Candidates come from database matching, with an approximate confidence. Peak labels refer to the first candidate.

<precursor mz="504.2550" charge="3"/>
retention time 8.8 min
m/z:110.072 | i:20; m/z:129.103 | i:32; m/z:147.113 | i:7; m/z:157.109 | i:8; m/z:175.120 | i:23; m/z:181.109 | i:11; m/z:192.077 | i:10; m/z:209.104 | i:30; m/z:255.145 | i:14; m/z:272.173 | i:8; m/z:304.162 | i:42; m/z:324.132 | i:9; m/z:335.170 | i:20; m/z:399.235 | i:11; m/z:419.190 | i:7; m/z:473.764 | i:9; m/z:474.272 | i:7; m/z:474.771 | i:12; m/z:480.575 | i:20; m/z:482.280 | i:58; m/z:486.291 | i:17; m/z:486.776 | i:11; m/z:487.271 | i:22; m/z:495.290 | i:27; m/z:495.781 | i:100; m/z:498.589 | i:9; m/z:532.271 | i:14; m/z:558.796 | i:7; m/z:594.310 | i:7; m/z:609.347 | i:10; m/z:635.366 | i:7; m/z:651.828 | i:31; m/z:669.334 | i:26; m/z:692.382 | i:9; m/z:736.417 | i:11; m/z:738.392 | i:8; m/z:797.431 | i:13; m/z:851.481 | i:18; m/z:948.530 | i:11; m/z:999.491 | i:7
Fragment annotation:
imm H 110.07
y1-H2O 157.11
y1 175.12
a2 181.11
b2 209.10
y2 304.16
b3 324.13
y5^2 335.17
y3 419.19
y12^3 480.58
y4 532.27
y9^2 558.80
y10^2 594.31
y11^2 651.83
y5 669.33
y6 797.43
Best hit: AHDAYGVKHIDER
Probability correct: 99%
Modified residues: none
Share of listed intensity explained: 40%
Cleavages seen: 10 of 12
From protein: CTP synthase (pyrG, Q72BL2)
Position in protein: 457-469
Taxon: Nitratidesulfovibrio vulgaris
Neutral mass: 1509.743 Da
Order not fixed by the main ion series: Y5-V7
Likely co-fragmented peptide: RIEVHTPR (2+), giving y2 272.17, b3 399.24, y5 609.35, b5 635.37, b6 736.42, y6 738.39, y7 851.48

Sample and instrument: Organisms in this study: Nitratidesulfovibrio vulgaris str. Hildenborough and Methanococcus maripaludis S2. Recorded for this sample: material: whole cells; medium: CCMA medium, anaerobic, 37 °C; time: stationary phase. Peptides were produced with trypsin as the protease. Measured on Orbitrap Exploris 480 (HCD).